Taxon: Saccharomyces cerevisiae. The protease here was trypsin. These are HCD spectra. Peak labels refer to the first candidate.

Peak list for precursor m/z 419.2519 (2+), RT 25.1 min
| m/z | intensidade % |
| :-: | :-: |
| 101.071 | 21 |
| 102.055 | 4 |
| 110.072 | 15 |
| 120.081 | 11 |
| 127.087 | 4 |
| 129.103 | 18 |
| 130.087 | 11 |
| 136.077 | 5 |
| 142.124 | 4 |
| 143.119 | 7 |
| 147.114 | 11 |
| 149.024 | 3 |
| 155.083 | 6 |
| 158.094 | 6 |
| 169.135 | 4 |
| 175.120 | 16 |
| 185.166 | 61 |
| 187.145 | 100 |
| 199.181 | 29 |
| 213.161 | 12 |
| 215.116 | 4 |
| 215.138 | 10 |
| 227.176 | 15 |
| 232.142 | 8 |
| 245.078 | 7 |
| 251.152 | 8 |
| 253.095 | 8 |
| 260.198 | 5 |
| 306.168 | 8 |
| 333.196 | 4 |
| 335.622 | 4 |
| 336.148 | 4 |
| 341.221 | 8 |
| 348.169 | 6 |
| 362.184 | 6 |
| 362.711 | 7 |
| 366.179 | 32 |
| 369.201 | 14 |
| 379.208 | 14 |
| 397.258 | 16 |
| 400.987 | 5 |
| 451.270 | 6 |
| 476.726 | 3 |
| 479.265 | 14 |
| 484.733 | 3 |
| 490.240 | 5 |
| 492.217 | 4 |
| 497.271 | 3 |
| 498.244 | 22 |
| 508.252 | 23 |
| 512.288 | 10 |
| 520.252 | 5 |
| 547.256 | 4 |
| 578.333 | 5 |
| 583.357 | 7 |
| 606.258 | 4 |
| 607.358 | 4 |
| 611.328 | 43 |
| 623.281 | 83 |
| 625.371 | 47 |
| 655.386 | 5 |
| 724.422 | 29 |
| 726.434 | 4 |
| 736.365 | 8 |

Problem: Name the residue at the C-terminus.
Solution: Arginine, written R.

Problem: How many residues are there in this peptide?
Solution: 7 residues long.

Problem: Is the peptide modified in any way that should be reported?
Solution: No.

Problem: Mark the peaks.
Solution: imm. E (102.055) | imm. H (110.072) | y(1)-NH3 (158.094) | y(1) (175.120) | a(2) (199.181) | y(2)-NH3 (215.116) | b(2) (227.176) | y(2) (232.142) | y(5)++ (306.168) | y(6)++ (362.711) | y(3) (369.201) | y(4) (498.244) | y(5) (611.328)

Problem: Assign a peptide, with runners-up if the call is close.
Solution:
1. ILLEHGR (confidence 0.99)